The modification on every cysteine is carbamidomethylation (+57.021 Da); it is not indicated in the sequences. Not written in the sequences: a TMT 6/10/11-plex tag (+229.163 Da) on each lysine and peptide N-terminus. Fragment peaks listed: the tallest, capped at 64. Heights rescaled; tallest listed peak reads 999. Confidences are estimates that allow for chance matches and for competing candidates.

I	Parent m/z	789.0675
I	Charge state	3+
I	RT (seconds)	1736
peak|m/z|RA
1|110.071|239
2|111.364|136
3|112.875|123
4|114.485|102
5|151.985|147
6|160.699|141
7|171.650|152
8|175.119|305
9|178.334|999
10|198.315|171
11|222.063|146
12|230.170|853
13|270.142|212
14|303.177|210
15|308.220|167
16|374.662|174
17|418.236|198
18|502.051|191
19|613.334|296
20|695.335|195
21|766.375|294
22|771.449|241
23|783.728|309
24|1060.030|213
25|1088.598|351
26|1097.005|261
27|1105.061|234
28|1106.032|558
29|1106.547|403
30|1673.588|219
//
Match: MGYNACTLHGGKGQEQR
Conf.: very likely
Not ruled out: none in contention
PTMs: only the fixed ones; Chemical formula: C93[13C]8H163N29[15N]2O30S2; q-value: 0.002; Source protein: Probable ATP-dependent RNA helicase DDX23 (DDX23, Q9BUQ8); Residues: 687-703; Observed mass: 2364.181 Da; Order taken from the database: M1-G2, Y3-N4, C6-L8, G10-E15
Ions assigned:
  110.071 imm. H
  175.119 y1
  230.170 cleaved tag
  303.177 y2
  418.236 b2
  613.334 y9 2+
  695.335 b4
  766.375 b5
  1088.598 y8

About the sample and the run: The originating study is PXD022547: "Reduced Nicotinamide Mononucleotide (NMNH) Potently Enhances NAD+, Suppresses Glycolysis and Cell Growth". The sample analysed here came from Homo sapiens. The sample: material: cultured cells. Enzymatic digestion was performed using trypsin. The mass spectrometer used was Orbitrap Fusion Lumos, with HCD as the fragmentation method.